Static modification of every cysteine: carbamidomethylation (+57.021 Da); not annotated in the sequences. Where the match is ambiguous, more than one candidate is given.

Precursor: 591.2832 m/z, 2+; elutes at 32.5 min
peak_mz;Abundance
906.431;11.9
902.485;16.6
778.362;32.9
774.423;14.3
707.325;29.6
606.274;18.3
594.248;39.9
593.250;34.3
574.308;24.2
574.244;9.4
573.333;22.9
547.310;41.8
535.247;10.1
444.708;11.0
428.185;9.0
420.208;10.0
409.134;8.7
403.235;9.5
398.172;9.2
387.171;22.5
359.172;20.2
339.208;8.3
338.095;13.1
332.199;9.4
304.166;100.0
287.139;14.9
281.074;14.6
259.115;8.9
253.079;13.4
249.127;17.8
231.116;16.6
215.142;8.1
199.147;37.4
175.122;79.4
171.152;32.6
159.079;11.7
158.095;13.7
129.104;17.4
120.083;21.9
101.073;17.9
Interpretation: TALACSVCGSR - about even
Precursor neutral mass: 1180.552 Da
Matched peaks: y1-NH3 (158.095), y1 (175.122), b4-H2O (339.208)

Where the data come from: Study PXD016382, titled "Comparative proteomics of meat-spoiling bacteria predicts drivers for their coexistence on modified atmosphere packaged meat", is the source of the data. enzyme=trypsin. Data were collected with HCD fragmentation on Q Exactive HF-X.